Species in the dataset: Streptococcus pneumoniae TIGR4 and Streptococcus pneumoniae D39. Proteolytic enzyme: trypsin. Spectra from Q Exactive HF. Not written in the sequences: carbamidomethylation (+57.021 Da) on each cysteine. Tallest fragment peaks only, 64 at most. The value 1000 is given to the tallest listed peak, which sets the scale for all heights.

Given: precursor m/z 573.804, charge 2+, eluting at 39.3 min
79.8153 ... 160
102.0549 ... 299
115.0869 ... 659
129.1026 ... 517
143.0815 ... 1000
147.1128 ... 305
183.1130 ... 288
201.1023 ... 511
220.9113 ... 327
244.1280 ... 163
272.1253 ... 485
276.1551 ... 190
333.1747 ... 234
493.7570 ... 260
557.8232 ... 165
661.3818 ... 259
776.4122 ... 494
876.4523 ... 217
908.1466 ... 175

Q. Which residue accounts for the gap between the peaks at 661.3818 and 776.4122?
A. The separation is 115.0304, consistent with aspartate (D) at residue mass 115.0269.

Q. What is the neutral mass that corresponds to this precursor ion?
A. 1145.593 Da. Working: subtract the proton mass 1.00728 from the m/z, then multiply by 2.

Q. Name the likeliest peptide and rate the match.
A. AAEVDSLKGEK (confidence 0.99)

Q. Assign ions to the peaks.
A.
b2: 143.0815
a2: 115.0869
y1-H2O: 129.1026
y7: 776.4122
b3: 272.1253
y1: 147.1128
imm(E): 102.0549
y9-H2O++: 493.7570
y6: 661.3818
y3: 333.1747
y2: 276.1551
a3: 244.1280

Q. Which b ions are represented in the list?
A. b2 and b3.

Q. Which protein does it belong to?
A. Peptide chain release factor 2 (prfB, Q2MGI2, Streptococcus pneumoniae), residues 301 to 311.